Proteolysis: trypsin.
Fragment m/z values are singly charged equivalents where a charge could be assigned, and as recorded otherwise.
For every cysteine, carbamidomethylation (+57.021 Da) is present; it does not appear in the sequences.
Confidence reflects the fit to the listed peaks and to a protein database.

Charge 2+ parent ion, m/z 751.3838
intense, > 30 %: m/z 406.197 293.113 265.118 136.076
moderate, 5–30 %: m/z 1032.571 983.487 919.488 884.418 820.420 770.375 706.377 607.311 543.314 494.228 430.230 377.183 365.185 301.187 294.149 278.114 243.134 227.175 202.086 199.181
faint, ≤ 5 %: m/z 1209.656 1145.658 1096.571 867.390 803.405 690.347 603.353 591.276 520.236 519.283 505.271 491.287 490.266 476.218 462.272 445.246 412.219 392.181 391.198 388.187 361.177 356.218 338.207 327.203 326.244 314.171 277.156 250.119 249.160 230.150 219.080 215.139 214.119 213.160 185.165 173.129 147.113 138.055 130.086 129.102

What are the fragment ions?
{"147.113": "y1 +K", "294.149": "y2 +M[Oxidation]", "365.185": "y3 +A", "494.228": "y4 +E", "607.311": "y5 +I", "770.375": "y6 +Y", "884.418": "y7 +N", "983.487": "y8 +V", "1096.571": "y9 +L", "1209.656": "y10 +L", "293.113": "b2 +YE", "406.197": "b3 +L", "519.283": "b4 +L", "129.102": "y1-H2O", "130.086": "y1-NH3", "230.150": "y2-CH4SO", "301.187": "y3-CH4SO", "430.230": "y4-CH4SO", "476.218": "y4-H2O", "543.314": "y5-CH4SO", "706.377": "y6-CH4SO", "820.420": "y7-CH4SO", "867.390": "y7-NH3", "919.488": "y8-CH4SO", "1032.571": "y9-CH4SO", "1145.658": "y10-CH4SO", "388.187": "b3-H2O", "265.118": "a2", "491.287": "a4", "185.165": "LV-CO internal", "199.181": "LL-CO internal", "213.160": "LV internal", "214.119": "VN internal", "215.139": "EL-CO internal", "219.080": "AM[Oxidation] internal", "227.175": "LL internal", "243.134": "EL internal", "249.160": "YI-CO internal", "250.119": "NY-CO internal", "277.156": "YI internal", "278.114": "NY internal", "314.171": "IEA internal", "326.244": "LLV internal", "327.203": "LVN internal", "338.207": "ELL-H2O internal", "356.218": "ELL internal", "377.183": "VNY internal", "391.198": "NYI internal", "490.266": "LVNY internal", "520.236": "NYIE internal", "136.076": "immonium Y"}

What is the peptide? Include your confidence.
YELLVNYIEAM[Oxidation]K
How sure: 99%
Close rivals: none close

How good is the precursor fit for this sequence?
That is an error of -0.2 ppm, since the calculated m/z is 751.3840.